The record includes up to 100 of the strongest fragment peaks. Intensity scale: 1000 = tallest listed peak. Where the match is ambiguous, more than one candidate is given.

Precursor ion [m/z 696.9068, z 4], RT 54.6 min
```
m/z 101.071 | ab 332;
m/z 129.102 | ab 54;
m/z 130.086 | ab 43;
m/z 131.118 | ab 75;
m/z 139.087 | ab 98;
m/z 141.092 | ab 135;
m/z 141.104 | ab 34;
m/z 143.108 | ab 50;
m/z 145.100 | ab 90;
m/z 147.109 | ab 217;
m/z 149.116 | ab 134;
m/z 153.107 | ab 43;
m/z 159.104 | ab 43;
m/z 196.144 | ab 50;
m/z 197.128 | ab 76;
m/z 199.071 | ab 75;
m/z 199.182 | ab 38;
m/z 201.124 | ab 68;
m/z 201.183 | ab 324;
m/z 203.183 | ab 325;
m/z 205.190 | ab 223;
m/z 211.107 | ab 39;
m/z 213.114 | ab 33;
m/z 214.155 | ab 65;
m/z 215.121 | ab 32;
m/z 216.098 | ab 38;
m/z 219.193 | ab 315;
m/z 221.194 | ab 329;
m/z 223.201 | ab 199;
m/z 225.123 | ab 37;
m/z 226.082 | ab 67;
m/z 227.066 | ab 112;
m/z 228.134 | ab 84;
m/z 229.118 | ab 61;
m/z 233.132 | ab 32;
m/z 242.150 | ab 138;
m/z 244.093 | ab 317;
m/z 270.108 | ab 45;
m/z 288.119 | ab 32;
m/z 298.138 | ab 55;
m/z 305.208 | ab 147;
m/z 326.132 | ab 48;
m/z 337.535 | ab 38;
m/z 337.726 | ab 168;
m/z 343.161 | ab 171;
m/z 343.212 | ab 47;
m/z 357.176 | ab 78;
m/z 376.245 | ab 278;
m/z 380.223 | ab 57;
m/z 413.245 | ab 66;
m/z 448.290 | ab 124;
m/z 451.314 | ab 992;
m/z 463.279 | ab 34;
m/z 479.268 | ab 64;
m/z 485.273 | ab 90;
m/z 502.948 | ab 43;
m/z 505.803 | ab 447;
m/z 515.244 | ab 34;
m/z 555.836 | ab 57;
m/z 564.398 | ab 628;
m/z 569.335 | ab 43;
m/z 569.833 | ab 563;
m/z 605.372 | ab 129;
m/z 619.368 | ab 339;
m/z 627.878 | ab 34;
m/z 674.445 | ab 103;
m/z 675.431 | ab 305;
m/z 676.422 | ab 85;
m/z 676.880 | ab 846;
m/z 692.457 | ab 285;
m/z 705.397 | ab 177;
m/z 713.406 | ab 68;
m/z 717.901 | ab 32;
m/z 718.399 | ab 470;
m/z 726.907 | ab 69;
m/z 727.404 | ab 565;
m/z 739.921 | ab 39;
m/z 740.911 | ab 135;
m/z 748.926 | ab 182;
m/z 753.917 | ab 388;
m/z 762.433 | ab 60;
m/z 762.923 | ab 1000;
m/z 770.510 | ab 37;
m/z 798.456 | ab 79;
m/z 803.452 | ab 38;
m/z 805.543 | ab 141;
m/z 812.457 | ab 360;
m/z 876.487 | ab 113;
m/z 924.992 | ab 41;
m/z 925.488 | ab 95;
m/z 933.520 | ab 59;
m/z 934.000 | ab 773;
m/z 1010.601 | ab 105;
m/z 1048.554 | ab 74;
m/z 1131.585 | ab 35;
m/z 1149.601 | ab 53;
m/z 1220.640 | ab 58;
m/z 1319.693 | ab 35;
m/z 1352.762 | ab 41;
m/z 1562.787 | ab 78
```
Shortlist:
- [iTRAQ8plex]-ASK[iTRAQ8plex]DQVDTAVQDLLQLK[iTRAQ8plex]: 99%
Error: -6.5 ppm
Bond coverage: 16 of 16
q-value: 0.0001
Source protein: Bifunctional glutamate/proline--tRNA ligase (EPRS1, A0A452FIH7)
Protein positions: 929-945
Protein's organism: Capra hircus
Neutral mass: 2783.598 Da
Order not fixed by the main ion series: none
Labelled peaks:
101.071,immonium Q
201.124,DL-28 internal
214.155,LQ-28 internal
216.098,DQ-28 internal
228.134,QV internal
229.118,DL internal
242.150,LQ internal
244.093,DQ internal
270.108,DTA-18 internal
288.119,DTA internal
305.208,tag ion
343.161,DQV internal
357.176,QDL internal
376.245,b1
448.290,b3(2+)
451.314,y1
463.279,b2
505.803,b4(2+)
564.398,y2
569.833,b5(2+)
619.368,b6(2+)
674.445,y3-18
675.431,y3-17
676.880,b7(2+)
692.457,y3
718.399,b8-18(2+)
727.404,b8(2+)
753.917,b9-18(2+)
762.923,b9(2+)
803.452,b10-18(2+)
805.543,y4
812.457,b10(2+)
876.487,b11(2+)
924.992,b12-18(2+)
925.488,b12-17(2+)
934.000,b12(2+)
1010.601,b4
1352.762,b7

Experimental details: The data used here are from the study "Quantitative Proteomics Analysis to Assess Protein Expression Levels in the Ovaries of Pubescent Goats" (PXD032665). Derived from Capra hircus. Experimental condition: strain: Anhui white goat; material: ovary; itraq mix: prepubertal and pubertal ovaries. The proteins were cleaved with trypsin. Instrument: Q Exactive HF.